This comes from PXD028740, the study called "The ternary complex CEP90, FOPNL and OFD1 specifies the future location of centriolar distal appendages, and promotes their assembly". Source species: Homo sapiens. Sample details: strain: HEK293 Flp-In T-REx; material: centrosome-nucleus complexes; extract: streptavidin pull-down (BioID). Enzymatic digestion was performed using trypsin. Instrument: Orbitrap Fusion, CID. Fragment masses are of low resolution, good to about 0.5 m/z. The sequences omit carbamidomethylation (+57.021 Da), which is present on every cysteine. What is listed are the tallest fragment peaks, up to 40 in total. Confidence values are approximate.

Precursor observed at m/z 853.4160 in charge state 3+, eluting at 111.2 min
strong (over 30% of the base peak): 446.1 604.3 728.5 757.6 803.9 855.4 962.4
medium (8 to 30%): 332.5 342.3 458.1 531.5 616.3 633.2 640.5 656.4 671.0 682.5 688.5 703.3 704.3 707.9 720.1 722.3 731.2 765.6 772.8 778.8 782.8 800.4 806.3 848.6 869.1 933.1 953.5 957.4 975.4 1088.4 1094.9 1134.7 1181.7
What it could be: {"EELMTSSSFDSLEVLLDSFGPVR": 0.50, "TTGTPPDSSLVTYELHSRPEQDK": 0.05}
Neutral mass: 2557.226 Da
Marked peaks for the leading candidate:
446.1,y8^2
616.3,y11^2
604.3,b5
728.5,b13^2
778.8,b14^2
1094.9,b20^2